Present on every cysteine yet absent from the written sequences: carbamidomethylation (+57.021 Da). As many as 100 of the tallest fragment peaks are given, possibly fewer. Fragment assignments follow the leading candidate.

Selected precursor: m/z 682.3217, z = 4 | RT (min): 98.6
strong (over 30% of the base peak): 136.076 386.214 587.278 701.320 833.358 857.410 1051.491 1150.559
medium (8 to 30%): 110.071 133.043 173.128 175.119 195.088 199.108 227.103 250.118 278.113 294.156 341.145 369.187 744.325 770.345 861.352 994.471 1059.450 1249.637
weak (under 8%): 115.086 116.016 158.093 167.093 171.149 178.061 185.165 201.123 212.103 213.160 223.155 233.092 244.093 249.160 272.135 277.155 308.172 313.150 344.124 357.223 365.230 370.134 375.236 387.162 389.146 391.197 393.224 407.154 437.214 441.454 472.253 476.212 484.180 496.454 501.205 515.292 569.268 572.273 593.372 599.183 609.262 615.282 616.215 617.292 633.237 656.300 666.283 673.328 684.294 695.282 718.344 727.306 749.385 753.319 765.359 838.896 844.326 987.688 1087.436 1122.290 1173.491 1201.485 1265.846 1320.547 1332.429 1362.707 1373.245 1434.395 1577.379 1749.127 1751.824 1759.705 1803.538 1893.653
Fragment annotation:
| m/z | ion |
|---|---|
| 175.119 | y1+ |
| 386.214 | y3+ |
| 615.282 | y5+ |
| 744.325 | y6+ |
| 857.410 | y7+ |
| 994.471 | y8+ |
| 1051.491 | y9+ |
| 1150.559 | y10+ |
| 1249.637 | y11+ |
| 1362.707 | y12+ |
| 201.123 | b2+ |
| 357.223 | b3+ |
| 472.253 | b4+ |
| 587.278 | b5+ |
| 701.320 | b6+ |
| 861.352 | b7+ |
| 1087.436 | b9+ |
| 1201.485 | b10+ |
| 158.093 | y1-NH3+ |
| 272.135 | y2-NH3+ |
| 369.187 | y3-NH3+ |
| 727.306 | y6-NH3+ |
| 1751.824 | y15-NH3+ |
| 569.268 | b5-H2O+ |
| 684.294 | b6-NH3+ |
| 844.326 | b7-NH3+ |
| 173.128 | a2+ |
| 673.328 | a6+ |
| 833.358 | a7+ |
| 1059.450 | a9+ |
| 1173.491 | a10+ |
| 167.093 | int(GH-CO) |
| 185.165 | int(IV-CO) |
| 195.088 | int(GH) |
| 199.108 | int(PE-CO) |
| 212.103 | int(PN) |
| 213.160 | int(IV) |
| 227.103 | int(PE) |
| 244.093 | int(EN) |
| 249.160 | int(YI-CO) |
| 250.118 | int(NY-CO) |
| 277.155 | int(YI) |
| 278.113 | int(NY) |
| 294.156 | int(VGH) |
| 308.172 | int(GHI) |
| 341.145 | int(PEN) |
| 387.162 | int(RDD) |
| 389.146 | int(ENY-H2O) |
| 391.197 | int(NYI) |
| 393.224 | int(VVGH) |
| 407.154 | int(ENY) |
| 437.214 | int(GHIE) |
| 501.205 | int(RDDN) |
| 617.292 | int(PENYI) |
| 110.071 | H immonium |
| 133.043 | C(cam) immonium |
| 136.076 | Y immonium |
Ranking:
- SIRDDNCPENYIVVGHIENDPNR, probability 99%
Chemical formula: C113H176N36O41S
Precursor mass error: +2.3 ppm
Share of listed intensity explained: 84%
Bonds covered: 18 of 22
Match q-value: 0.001
From protein: Coactosin-like protein (MGAL_10B065648, A0A8B6FSW2)
Position in protein: 19-41
Order not fixed by the main ion series: S1-I2, P8-E9, N19-D20, P21-N22

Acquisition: Organism: Mytilus galloprovincialis. The sample: run type: fraction series; material: hemocytes; tmt mix: 5 control and 5 Vibrio splendidus infected pools; fraction: high pH fraction 1. The proteins had been digested by trypsin. Measured on LTQ Orbitrap Elite.